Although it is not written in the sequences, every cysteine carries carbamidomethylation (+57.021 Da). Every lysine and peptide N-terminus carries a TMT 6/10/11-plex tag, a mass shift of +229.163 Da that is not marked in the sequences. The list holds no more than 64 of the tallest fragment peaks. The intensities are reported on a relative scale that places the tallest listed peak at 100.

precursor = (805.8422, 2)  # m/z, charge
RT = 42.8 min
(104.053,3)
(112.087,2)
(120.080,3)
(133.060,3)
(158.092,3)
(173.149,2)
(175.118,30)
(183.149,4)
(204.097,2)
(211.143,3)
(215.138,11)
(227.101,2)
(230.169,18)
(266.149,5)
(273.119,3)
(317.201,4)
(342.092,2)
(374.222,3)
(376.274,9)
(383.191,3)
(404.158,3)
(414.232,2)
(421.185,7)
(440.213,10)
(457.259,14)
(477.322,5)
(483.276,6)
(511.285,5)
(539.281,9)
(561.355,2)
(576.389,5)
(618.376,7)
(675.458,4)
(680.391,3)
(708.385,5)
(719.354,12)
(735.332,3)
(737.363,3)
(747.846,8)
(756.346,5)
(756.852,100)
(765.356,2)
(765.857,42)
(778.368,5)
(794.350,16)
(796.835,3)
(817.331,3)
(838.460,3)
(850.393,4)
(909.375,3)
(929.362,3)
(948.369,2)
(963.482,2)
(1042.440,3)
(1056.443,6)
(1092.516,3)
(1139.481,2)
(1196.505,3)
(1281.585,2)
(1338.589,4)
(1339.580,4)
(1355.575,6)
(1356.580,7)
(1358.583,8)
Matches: {"SGT[Phospho]FDMLEMDR": "99%"}
Calculated mass: 1609.6720 Da | Precursor error: -1.4 ppm | Explained intensity: 55% | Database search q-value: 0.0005 | Source protein: 4'-phosphopantetheine phosphatase (pank4, A0A8M2B2I2)
Annotated peaks:
(104.053,3) (immonium M)
(112.087,2) (immonium R-NH3)
(120.080,3) (immonium F)
(133.060,3) (?)
(158.092,3) (y1-NH3)
(173.149,2) (?)
(175.118,30) (y1)
(183.149,4) (?)
(204.097,2) (?)
(211.143,3) (?)
(215.138,11) (?)
(227.101,2) (?)
(230.169,18) (whole tag)
(266.149,5) (?)
(273.119,3) (y2-NH3)
(317.201,4) (b1)
(342.092,2) (?)
(374.222,3) (b2)
(376.274,9) (?)
(383.191,3) (?)
(404.158,3) (y3-NH3)
(414.232,2) (?)
(421.185,7) (y3)
(440.213,10) (?)
(457.259,14) (b3-H3PO4)
(477.322,5) (?)
(483.276,6) (?)
(511.285,5) (?)
(539.281,9) (?)
(561.355,2) (?)
(576.389,5) (?)
(618.376,7) (?)
(675.458,4) (?)
(680.391,3) (?)
(708.385,5) (?)
(719.354,12) (b5-H3PO4)
(735.332,3) (?)
(737.363,3) (?)
(747.846,8) (?)
(756.346,5) (?)
(756.852,100) (p-H3PO4++)
(765.356,2) (?)
(765.857,42) (?)
(778.368,5) (?)
(794.350,16) (y6)
(796.835,3) (p-H2O++)
(817.331,3) (b5)
(838.460,3) (?)
(850.393,4) (b6-H3PO4)
(909.375,3) (y7)
(929.362,3) (?)
(948.369,2) (b6)
(963.482,2) (b7-H3PO4)
(1042.440,3) (?)
(1056.443,6) (y8)
(1092.516,3) (b8-H3PO4)
(1139.481,2) (y9-H3PO4)
(1196.505,3) (y10-H3PO4)
(1281.585,2) (?)
(1338.589,4) (b10-H3PO4)
(1339.580,4) (?)
(1355.575,6) (?)
(1356.580,7) (?)
(1358.583,8) (?)

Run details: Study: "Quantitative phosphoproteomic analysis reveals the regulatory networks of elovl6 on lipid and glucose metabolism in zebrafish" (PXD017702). The sample under study is from Danio rerio. The protease here was trypsin. Which instrument and fragmentation? Q Exactive Plus and HCD.